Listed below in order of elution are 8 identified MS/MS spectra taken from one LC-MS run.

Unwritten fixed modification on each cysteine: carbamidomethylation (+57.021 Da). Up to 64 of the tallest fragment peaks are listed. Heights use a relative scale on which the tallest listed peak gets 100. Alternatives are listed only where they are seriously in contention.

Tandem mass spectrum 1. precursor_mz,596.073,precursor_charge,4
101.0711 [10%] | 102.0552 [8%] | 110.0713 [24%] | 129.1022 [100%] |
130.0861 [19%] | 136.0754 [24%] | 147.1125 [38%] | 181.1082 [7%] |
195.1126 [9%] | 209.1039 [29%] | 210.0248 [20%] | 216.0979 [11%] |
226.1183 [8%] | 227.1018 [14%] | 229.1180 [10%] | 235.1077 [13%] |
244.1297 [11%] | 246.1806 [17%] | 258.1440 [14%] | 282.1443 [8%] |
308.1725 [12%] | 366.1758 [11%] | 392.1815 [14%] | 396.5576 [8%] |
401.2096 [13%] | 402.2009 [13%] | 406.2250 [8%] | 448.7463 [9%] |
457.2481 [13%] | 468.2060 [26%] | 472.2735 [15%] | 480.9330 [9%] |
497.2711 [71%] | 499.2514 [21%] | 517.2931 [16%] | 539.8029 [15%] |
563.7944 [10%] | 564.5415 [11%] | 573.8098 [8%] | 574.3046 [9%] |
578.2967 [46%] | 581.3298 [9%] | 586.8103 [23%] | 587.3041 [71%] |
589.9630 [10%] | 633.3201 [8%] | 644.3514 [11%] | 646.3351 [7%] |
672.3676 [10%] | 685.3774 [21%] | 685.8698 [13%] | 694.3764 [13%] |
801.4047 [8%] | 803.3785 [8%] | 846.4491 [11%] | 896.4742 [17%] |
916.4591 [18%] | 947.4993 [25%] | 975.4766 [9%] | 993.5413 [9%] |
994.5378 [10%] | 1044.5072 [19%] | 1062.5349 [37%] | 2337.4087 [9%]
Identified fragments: y1 147.1125 | y2 246.1806 | y4 472.2735 | y8 896.4742 | y8++ 448.7463 | y9 993.5413 | y9++ 497.2711 | b2 209.1039 | b3 308.1725 | b7 672.3676 | b10++ 539.8029 | b13++ 694.3764 | y1-H2O 129.1022 | y1-NH3 130.0861 | y11-H2O++ 574.3046 | b6-H2O 517.2931 | b8-NH3++ 406.2250 | b13-H2O++ 685.3774 | b13-NH3++ 685.8698 | b16-H2O++ 846.4491 | b19-H2O++ 994.5378 | a2 181.1082 | immonium Q 101.0711 | immonium E 102.0552 | immonium H 110.0713
Peptide: AHVGVAHRIHHATPPQAQPEVK with an M+1 precursor
Confidence: high, 90%

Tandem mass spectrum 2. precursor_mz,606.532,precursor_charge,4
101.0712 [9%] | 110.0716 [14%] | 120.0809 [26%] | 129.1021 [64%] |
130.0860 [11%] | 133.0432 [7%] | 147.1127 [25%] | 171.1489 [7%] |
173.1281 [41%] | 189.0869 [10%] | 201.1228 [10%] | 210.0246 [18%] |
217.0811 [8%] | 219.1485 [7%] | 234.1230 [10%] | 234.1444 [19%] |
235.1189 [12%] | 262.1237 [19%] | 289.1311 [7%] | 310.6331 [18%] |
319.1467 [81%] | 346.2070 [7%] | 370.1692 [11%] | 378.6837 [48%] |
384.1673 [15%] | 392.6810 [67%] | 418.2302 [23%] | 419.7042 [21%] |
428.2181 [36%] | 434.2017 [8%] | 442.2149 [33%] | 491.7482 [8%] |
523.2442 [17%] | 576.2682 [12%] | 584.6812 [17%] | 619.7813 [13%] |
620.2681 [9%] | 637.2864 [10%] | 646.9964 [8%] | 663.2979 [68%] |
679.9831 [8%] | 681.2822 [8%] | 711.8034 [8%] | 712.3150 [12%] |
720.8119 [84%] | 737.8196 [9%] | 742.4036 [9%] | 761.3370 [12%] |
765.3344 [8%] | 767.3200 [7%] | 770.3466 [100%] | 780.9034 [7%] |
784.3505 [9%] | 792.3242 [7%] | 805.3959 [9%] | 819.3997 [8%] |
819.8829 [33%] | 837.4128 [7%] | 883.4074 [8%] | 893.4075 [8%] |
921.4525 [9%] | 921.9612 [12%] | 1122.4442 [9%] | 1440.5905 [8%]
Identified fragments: y1 147.1127 | y2 234.1444 | y4 418.2302 | y7 805.3959 | y10++ 576.2682 | y11++ 619.7813 | y12++ 663.2979 | y13++ 720.8119 | y14++ 770.3466 | y15++ 819.8829 | y16++ 893.4075 | y20+++ 765.3344 | b2 289.1311 | b4 523.2442 | b4++ 262.1237 | b5 637.2864 | b5++ 319.1467 | b6 784.3505 | b6++ 392.6810 | b7++ 442.2149 | b8++ 491.7482 | y1-H2O 129.1021 | y1-NH3 130.0860 | y13-H2O++ 711.8034 | y14-H2O++ 761.3370 | b5-NH3++ 310.6331 | b6-NH3 767.3200 | b6-NH3++ 384.1673 | int PH 235.1189 | immonium H 110.0716 | immonium F 120.0809 | immonium C(cam) 133.0432
Peptide: KCPHNFVVDSSSCVRACPSSK with an M+1 precursor
Confidence: very high, 99%

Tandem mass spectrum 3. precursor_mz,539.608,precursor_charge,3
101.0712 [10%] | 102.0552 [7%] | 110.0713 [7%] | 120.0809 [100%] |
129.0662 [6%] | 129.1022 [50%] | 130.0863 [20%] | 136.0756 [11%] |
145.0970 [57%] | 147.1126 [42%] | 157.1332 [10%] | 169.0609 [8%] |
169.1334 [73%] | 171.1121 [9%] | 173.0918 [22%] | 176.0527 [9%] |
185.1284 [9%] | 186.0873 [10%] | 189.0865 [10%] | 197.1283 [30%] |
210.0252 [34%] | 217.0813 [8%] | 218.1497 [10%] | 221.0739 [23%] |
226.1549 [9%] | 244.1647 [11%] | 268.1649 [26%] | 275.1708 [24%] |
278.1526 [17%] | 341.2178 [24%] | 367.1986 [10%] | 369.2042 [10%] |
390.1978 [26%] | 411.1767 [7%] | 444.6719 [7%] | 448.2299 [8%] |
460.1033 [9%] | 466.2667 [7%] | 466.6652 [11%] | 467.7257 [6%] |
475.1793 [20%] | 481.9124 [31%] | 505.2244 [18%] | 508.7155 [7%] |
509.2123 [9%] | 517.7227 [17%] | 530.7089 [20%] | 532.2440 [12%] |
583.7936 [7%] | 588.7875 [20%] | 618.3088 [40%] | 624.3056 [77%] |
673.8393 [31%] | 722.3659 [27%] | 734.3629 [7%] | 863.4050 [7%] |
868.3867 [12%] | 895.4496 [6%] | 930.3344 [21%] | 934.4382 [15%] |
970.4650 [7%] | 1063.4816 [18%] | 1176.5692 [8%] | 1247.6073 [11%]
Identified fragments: y1 147.1126 | y2 278.1526 | y6 734.3629 | y7 863.4050 | y8 934.4382 | y8++ 467.7257 | y9 1063.4816 | y9++ 532.2440 | y10 1176.5692 | y10++ 588.7875 | y11 1247.6073 | y11++ 624.3056 | y12++ 673.8393 | y13++ 722.3659 | y13+++ 481.9124 | b2 173.0918 | y1-H2O 129.1022 | y1-NH3 130.0863 | a2 145.0970 | int APV 268.1649 | immonium E 102.0552
Peptide: TAPVALEAENRGEMK with an M+1 precursor
Confidence: very high, 99%

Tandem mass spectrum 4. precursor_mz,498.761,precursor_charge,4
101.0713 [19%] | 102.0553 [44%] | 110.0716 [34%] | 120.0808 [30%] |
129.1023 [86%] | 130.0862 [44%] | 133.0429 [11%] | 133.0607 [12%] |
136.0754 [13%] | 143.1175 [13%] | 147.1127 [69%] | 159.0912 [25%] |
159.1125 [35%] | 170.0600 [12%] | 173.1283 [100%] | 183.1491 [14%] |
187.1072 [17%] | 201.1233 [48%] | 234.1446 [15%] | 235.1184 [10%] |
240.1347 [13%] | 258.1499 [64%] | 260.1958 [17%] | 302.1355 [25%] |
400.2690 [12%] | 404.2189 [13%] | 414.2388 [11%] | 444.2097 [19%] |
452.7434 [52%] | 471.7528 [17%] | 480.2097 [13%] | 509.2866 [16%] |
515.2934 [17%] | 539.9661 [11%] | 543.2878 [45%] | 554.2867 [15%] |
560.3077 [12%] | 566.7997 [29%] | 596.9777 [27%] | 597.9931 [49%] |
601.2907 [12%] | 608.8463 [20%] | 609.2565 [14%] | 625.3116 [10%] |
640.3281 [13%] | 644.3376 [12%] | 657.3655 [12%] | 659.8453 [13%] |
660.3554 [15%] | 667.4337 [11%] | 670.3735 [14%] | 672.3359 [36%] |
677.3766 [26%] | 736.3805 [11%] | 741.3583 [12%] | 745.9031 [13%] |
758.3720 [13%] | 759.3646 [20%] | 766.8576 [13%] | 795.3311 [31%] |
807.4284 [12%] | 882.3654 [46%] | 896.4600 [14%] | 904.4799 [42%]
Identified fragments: y1 147.1127 | y2 260.1958 | y5 670.3735 | y6 807.4284 | y6++ 404.2189 | y7 904.4799 | y7++ 452.7434 | y8++ 509.2866 | y9++ 566.7997 | y11++ 659.8453 | y16+++ 640.3281 | b5 543.2878 | b6 672.3359 | b7 759.3646 | y1-H2O 129.1023 | y1-NH3 130.0862 | b7-H2O 741.3583 | a5 515.2934 | a6 644.3376 | int SVD 302.1355 | int PHCHLI 758.3720 | immonium E 102.0553 | immonium H 110.0716 | immonium C(cam) 133.0429
Peptide: ASREVESVDLPHCHLIK with an M+2 precursor
Confidence: very high, 99%

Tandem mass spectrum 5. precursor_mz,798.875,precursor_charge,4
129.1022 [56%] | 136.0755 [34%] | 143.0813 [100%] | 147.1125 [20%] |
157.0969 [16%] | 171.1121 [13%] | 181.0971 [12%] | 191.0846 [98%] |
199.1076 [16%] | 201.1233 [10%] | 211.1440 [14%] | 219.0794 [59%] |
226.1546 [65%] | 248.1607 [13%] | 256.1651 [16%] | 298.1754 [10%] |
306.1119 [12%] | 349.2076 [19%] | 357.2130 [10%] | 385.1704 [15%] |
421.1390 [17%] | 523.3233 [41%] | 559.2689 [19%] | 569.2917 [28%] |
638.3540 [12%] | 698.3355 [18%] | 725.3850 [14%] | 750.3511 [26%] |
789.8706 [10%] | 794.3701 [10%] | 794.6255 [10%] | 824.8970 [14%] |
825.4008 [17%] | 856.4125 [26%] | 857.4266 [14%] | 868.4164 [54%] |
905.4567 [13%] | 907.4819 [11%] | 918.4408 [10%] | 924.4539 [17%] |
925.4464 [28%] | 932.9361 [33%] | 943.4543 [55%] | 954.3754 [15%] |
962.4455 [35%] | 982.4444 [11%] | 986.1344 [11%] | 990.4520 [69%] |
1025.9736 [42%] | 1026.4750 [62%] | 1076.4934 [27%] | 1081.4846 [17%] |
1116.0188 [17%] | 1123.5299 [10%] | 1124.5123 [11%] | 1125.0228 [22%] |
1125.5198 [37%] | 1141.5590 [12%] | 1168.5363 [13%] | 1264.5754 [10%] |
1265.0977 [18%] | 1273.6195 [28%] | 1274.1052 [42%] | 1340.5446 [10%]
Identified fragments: y1 147.1125 | y2 248.1607 | y3 349.2076 | y5 569.2917 | y6 698.3355 | y8 962.4455 | y14++ 824.8970 | y15++ 868.4164 | y16++ 932.9361 | y17++ 990.4520 | y18++ 1025.9736 | y19++ 1076.4934 | y20++ 1125.0228 | y20+++ 750.3511 | y21++ 1168.5363 | y25+++ 924.4539 | b2 219.0794 | b3 306.1119 | b4 421.1390 | b9 943.4543 | b11 1141.5590 | y1-H2O 129.1022 | y20-H2O++ 1116.0188 | y23-NH3++ 1265.0977 | b9-H2O 925.4464 | a2 191.0846 | precursor-NH3++++ 794.3701 | int PT-CO 171.1121 | int PT-H2O 181.0971 | int PT 199.1076 | int LS 201.1233 | int PL 211.1440 | int PK 226.1546 | int PLS 298.1754 | int PTAD 385.1704 | int PKPLS 523.3233 | immonium Y 136.0755 | precursor-NH3++++ iso1 794.6255 | y14++ iso1 825.4008 | y18++ iso1 1026.4750 | y20++ iso1 1125.5198
Peptide: SMSDPKPLSPTADESSRAPFQYTEGYTTK with an M+1 precursor
Confidence: very high, 99%

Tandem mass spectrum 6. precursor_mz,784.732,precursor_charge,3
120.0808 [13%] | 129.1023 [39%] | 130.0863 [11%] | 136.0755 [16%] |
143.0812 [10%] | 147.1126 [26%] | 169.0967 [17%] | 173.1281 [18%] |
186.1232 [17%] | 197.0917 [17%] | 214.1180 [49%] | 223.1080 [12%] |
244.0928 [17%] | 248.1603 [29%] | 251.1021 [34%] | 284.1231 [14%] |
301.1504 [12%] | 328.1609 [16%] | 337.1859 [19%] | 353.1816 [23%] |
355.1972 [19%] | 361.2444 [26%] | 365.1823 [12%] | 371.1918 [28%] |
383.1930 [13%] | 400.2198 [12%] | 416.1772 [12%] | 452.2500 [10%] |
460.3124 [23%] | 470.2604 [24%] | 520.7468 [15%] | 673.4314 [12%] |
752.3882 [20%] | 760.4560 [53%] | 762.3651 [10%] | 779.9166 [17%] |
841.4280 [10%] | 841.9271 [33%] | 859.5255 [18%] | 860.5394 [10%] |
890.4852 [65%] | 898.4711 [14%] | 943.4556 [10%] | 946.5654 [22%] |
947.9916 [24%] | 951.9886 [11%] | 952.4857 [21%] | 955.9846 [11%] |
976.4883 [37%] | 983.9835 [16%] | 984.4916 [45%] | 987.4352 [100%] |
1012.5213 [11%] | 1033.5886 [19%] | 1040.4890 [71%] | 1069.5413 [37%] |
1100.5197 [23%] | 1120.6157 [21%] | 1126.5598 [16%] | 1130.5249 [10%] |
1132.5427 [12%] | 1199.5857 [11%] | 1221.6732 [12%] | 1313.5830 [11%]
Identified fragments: y1 147.1126 | y2 248.1603 | y3 361.2444 | y4 460.3124 | y6 673.4314 | y7 760.4560 | y8 859.5255 | y9 946.5654 | y10 1033.5886 | y11 1120.6157 | y12 1221.6732 | y17++ 890.4852 | y18++ 947.9916 | y19++ 1012.5213 | y20++ 1069.5413 | y21++ 1126.5598 | b2 214.1180 | b3 328.1609 | b10 1130.5249 | y1-H2O 129.1023 | y1-NH3 130.0863 | b2-NH3 197.0917 | a2 186.1232 | int VSN 301.1504 | int VSNV 400.2198 | immonium F 120.0808
Peptide: VNNEDPFRSATSSSVSNVVITK with an M+1 precursor
Confidence: very high, 99%

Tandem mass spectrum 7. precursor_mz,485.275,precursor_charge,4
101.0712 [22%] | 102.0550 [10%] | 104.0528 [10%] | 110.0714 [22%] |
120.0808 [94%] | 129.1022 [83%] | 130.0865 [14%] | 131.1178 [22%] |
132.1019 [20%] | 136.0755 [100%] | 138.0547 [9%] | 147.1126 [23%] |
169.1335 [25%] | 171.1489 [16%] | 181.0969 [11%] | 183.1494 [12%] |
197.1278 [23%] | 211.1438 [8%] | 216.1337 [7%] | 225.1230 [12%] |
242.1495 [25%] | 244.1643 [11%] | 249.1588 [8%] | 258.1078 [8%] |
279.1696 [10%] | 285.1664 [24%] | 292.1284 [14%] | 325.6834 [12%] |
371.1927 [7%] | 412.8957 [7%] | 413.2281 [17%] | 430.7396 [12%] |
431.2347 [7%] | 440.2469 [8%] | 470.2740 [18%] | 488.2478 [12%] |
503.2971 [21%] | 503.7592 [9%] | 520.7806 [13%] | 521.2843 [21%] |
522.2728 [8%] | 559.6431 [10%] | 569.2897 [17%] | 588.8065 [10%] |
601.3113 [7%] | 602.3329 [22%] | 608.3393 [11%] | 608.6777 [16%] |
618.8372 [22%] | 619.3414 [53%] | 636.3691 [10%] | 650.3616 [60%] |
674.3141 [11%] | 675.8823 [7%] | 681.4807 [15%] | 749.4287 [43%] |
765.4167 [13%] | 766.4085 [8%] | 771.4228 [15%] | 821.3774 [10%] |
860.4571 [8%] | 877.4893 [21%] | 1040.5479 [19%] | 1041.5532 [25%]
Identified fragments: y1 147.1126 | y4 503.2971 | y5 650.3616 | y5++ 325.6834 | y6 749.4287 | y7 877.4893 | y8 1040.5479 | y8++ 520.7806 | y10++ 618.8372 | y10+++ 412.8957 | b2 242.1495 | b3 371.1927 | y1-H2O 129.1022 | y1-NH3 130.0865 | y7-NH3 860.4571 | y7-NH3++ 430.7396 | b2-NH3 225.1230 | b5-NH3 569.2897 | b9-NH3 1041.5532 | b9-NH3++ 521.2843 | int PV-CO 169.1335 | int LP-CO 183.1494 | int PV 197.1278 | int LP 211.1438 | int SK 216.1337 | int QE 258.1078 | int YQ 292.1284 | int PVYQ 488.2478 | immonium Q 101.0712 | immonium E 102.0550 | immonium F 120.0808 | immonium Y 136.0755 | y10+++ iso1 413.2281 | y10++ iso1 619.3414
Peptide: IQESKLPVYQVFAREK with an M+3 precursor
Confidence: very high, 99%

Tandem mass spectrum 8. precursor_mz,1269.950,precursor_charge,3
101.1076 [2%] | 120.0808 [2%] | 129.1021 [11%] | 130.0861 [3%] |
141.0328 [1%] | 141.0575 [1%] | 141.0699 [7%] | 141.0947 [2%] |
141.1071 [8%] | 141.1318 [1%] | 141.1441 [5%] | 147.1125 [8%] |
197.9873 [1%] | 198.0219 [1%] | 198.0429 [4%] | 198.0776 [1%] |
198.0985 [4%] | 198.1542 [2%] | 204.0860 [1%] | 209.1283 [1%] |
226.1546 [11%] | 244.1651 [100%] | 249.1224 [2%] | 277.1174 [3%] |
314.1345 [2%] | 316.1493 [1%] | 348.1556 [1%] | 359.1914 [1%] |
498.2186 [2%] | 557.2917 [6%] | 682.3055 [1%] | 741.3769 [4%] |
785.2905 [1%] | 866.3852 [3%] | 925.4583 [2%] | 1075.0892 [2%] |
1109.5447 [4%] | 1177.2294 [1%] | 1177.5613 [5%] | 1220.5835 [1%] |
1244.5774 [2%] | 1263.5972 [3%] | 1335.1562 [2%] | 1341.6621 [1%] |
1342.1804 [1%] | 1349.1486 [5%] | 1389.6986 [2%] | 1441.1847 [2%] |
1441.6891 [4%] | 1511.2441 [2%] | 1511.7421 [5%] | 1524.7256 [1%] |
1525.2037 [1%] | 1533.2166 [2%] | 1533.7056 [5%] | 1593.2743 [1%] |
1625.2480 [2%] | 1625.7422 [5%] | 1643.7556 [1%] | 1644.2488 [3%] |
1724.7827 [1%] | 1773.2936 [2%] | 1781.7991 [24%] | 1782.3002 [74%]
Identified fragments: y1 147.1125 | y2 244.1651 | y3 359.1914 | y5 557.2917 | y7 741.3769 | y9 925.4583 | y11 1109.5447 | b2 277.1174 | b3 348.1556 | b6 785.2905 | b23++ 1349.1486 | b25++ 1441.1847 | b27++ 1533.2166 | y1-H2O 129.1021 | y1-NH3 130.0861 | y2-H2O 226.1546 | y14-NH3 1389.6986 | b27-NH3++ 1524.7256 | a2 249.1224 | precursor-NH3+++ 1263.5972 | int PTD 314.1345 | int PSPTD 498.2186 | immonium K 101.1076 | immonium F 120.0808 | b25++ iso1 1441.6891 | b27++ iso1 1533.7056
Peptide: FEACNYPLELYERVRMGPSSSPIPSPSPSPTDPK with an M+2 precursor
Confidence: high, 90%

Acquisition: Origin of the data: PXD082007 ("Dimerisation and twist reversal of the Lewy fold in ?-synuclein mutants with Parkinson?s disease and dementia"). Taxon: Homo sapiens. Sarkosyl-insoluble pellets dissolved in hexafluoroisopropanol, dried, reduced/alkylated in urea, digested with Lys-C then trypsin, desalted on C18/Poros R3 stage tips; label-free LC-MS/MS on Q Exactive Plus Orbitrap. The sample: material: brain; extract: sarkosyl-insoluble fraction; clinical group: Parkinson's disease; method: label-free LC-MS/MS, Q Exactive Plus. Enzyme: trypsin. These are HCD spectra.